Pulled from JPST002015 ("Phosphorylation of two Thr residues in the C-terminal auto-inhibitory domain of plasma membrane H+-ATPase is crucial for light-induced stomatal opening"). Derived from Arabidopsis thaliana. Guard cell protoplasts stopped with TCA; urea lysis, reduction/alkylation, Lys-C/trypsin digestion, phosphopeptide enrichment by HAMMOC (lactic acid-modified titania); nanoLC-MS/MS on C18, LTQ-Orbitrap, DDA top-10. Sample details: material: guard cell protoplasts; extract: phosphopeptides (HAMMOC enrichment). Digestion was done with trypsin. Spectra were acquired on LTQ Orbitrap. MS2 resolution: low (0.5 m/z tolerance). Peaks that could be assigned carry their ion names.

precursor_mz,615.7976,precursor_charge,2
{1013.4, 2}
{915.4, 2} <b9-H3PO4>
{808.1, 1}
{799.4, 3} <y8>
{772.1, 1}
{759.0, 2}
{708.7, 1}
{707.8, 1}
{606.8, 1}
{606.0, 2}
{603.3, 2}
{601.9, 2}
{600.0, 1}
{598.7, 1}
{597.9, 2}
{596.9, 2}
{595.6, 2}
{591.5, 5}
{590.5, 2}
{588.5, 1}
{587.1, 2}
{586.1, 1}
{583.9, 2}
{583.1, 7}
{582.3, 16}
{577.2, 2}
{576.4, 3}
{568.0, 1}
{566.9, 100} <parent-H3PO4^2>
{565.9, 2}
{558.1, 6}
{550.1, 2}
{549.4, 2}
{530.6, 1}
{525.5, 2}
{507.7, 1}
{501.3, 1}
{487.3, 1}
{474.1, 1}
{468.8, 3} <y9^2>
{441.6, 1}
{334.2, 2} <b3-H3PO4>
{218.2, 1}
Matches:
#1 T[Phospho]LHGLQAPDAK (0.99)
Formula: C50H84N15O19P
Calculated monoisotopic mass: 1229.5806 Da
Error: +0.1 ppm
Backbone bonds with an ion: 2 of 10
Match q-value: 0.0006
From protein: ATPase 11, plasma membrane-type (AHA11, Q9LV11)
Location: 889-899
Organism: Arabidopsis thaliana